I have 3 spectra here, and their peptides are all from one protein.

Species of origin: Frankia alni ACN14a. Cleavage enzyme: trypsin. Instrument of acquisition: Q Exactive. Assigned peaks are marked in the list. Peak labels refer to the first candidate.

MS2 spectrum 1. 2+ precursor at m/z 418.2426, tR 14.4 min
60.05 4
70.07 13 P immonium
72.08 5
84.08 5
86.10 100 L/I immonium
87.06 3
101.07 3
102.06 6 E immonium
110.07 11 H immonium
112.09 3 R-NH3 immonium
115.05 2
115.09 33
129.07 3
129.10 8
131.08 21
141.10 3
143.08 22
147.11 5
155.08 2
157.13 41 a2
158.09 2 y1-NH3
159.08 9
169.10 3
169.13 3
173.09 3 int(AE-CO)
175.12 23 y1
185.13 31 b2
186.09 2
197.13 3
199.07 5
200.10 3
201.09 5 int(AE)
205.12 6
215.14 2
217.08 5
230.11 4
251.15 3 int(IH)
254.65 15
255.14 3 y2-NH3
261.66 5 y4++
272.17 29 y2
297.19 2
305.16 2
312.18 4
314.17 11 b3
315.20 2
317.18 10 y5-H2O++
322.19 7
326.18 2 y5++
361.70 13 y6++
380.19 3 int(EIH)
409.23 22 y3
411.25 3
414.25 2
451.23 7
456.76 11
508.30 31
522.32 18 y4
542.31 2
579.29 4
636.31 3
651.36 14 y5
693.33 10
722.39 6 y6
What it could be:
1. LAEIHPR (0.99)
Probably mixed in: AAGGGAEFR, 2+, precursor 418.21. Ions: 143.08 b2 | 200.10 b3 | 322.19 y2 | 451.23 y3 | 579.29 y5 | 636.31 y6 | 693.33 y7

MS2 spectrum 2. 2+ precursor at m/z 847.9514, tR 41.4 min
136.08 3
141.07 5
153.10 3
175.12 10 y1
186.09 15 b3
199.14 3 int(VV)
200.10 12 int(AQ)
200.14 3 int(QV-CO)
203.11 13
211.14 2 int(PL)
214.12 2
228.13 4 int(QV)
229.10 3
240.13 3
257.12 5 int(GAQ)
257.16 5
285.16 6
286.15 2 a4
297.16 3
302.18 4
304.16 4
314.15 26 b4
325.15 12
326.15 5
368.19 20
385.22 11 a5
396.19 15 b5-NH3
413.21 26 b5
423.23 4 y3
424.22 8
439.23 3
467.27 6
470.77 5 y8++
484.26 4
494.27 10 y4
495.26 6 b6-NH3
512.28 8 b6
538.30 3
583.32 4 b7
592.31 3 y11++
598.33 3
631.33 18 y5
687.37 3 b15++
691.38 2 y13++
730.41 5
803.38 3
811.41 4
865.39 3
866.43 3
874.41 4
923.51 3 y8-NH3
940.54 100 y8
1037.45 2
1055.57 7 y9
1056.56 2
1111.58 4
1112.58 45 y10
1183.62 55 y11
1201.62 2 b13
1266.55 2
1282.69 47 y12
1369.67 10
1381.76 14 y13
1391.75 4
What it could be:
1. GGAQVVAGDPLVHATFR (0.99)

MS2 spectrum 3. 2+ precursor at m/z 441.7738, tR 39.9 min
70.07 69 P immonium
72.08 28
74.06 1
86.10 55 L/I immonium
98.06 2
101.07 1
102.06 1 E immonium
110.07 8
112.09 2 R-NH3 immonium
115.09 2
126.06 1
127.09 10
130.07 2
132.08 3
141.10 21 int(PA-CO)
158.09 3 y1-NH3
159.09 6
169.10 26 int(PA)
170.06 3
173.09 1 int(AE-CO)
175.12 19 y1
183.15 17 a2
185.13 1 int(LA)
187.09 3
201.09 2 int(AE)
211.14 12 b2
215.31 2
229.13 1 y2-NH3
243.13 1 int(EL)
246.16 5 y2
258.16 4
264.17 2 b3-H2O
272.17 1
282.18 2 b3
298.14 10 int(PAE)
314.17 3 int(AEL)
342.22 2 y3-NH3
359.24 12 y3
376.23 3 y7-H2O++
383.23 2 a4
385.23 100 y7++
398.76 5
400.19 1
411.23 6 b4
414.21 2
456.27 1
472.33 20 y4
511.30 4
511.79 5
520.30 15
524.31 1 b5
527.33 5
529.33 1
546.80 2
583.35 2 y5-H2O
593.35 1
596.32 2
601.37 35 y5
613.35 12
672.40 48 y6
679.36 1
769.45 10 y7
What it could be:
1. LPAELLAR (0.99)

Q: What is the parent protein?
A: Carboxylase (FRAAL0299, Q0RTX1).

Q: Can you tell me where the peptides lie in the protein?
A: LAEIHPR (23-29), GGAQVVAGDPLVHATFR (183-199), LPAELLAR (268-275).

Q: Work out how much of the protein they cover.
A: Coverage = 32/473 residues = 7%.